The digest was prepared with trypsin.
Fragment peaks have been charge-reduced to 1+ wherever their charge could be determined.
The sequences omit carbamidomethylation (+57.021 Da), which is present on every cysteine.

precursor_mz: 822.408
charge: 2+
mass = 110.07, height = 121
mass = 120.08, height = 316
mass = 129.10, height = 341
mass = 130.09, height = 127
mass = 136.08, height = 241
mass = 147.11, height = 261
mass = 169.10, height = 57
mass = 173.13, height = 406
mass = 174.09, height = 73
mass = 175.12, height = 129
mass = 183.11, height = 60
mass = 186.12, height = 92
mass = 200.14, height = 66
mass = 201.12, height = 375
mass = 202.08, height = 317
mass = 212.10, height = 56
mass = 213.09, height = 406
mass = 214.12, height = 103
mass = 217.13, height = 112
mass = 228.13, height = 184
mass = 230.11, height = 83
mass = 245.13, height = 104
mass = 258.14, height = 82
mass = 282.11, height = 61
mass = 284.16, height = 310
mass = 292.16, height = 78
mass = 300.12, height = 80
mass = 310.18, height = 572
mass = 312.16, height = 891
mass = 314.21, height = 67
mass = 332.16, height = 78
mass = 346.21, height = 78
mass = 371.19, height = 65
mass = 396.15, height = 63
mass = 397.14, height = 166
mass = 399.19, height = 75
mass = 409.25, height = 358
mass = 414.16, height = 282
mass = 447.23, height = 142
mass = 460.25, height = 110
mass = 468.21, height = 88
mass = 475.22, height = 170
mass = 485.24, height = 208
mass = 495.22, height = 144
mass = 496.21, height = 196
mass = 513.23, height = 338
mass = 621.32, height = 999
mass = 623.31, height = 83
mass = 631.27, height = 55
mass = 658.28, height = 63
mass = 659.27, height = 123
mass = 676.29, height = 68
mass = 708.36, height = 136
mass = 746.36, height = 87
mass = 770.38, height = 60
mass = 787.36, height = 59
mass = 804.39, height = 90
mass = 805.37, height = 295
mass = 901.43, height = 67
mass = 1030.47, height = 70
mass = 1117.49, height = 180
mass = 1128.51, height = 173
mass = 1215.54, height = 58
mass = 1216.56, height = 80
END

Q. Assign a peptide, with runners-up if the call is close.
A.
1. SLINVSEMFYNAQK, 99%

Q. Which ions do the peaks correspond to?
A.
| m/z | ion |
|---|---|
| 120.08 | F immonium |
| 129.10 | y1-H2O |
| 130.09 | y1-NH3 |
| 136.08 | Y immonium |
| 147.11 | y1 |
| 173.13 | a2 |
| 183.11 | b2-H2O |
| 201.12 | b2 |
| 258.14 | y2-NH3 |
| 314.21 | b3 |
| 346.21 | y3 |
| 460.25 | y4 |
| 623.31 | y5 |
| 770.38 | y6 |
| 901.43 | y7 |
| 1030.47 | y8 |
| 1117.49 | y9 |
| 1216.56 | y10 |